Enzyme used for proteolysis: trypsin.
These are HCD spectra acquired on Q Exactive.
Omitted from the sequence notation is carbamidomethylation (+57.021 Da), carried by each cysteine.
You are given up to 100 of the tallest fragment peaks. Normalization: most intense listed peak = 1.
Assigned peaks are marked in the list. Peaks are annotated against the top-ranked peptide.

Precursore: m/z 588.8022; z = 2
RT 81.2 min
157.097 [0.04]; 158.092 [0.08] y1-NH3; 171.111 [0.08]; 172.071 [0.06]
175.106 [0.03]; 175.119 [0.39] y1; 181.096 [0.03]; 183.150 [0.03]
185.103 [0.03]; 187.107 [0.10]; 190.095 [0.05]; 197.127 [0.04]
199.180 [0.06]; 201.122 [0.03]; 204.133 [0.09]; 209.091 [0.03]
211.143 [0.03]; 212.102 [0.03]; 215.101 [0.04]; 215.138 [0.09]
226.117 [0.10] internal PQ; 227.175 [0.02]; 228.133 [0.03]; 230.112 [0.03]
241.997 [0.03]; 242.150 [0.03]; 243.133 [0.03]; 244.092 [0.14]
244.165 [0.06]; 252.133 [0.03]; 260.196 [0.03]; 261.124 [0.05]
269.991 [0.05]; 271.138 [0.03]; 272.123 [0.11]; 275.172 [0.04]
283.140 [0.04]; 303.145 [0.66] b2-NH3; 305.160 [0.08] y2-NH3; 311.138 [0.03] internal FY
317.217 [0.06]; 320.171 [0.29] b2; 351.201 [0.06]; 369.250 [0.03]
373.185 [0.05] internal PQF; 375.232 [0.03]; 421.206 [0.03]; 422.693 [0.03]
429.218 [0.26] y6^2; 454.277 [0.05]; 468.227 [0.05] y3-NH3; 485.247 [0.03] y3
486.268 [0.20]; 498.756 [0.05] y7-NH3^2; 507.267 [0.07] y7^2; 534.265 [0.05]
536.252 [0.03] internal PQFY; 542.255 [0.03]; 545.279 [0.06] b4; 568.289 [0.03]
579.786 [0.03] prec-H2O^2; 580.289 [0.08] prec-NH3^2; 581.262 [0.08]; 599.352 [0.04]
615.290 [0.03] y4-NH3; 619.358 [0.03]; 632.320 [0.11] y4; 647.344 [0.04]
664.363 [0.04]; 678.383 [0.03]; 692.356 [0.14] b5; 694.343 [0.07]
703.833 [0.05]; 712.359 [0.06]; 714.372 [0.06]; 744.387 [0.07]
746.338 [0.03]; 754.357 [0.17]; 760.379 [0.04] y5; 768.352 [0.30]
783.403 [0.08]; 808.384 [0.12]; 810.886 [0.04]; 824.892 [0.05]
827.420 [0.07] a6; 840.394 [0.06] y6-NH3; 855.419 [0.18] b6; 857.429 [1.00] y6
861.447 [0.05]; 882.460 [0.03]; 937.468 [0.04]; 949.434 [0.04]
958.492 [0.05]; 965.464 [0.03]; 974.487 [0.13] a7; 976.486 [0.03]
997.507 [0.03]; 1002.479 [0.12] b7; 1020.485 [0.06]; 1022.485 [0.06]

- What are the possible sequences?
  1) YRPQFYFR (prob. 99%)

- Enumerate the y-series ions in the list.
  y1, y3, y4, y5, y6 and y7.